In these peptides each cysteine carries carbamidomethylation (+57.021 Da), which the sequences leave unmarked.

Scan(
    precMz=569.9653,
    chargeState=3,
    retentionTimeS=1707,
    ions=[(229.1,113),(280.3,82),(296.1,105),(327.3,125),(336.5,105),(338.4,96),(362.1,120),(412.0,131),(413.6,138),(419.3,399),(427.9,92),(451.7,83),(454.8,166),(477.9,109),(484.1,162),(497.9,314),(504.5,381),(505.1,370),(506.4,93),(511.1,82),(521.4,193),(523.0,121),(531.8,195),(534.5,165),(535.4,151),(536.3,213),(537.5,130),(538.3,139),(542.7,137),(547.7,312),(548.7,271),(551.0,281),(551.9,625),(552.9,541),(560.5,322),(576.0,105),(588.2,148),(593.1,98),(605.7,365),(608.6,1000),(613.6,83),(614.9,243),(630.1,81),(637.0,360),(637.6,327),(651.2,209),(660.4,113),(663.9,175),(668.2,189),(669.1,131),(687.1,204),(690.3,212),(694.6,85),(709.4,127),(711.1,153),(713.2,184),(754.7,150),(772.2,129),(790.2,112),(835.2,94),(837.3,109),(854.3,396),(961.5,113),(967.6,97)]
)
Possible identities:
1. RPEDDKISVM[Oxidation]NFIK: very strong
Molecular formula: C74H122N20O24S | Precursor error: +4.6 ppm | Matched intensity: 11% | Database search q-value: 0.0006 | Protein's organism: Trichococcus patagoniensis | Neutral mass: 1706.874 Da | Residues the ladder does not order: R1-D4, D5-V9, M10-K14
Annotation: 427.9 -> y7++ or b7++, 605.7 -> y10++, 651.2 -> b11++ or y5-NH3, 668.2 -> y5, 837.3 -> y7-NH3 or b7-NH3, 854.3 -> y7 or b7

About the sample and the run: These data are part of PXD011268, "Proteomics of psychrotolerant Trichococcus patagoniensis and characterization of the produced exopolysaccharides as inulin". Organism(s): Trichococcus patagoniensis. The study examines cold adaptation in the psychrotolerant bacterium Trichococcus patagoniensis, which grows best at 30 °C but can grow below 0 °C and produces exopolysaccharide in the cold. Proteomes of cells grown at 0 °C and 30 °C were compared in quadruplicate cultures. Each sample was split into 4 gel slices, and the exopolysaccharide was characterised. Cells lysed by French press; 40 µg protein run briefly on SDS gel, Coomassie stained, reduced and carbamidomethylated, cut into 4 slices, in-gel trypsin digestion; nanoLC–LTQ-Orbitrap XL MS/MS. Cleavage enzyme: trypsin. Spectra were acquired by CID fragmentation. Expect fragment mass errors of up to 0.5 m/z.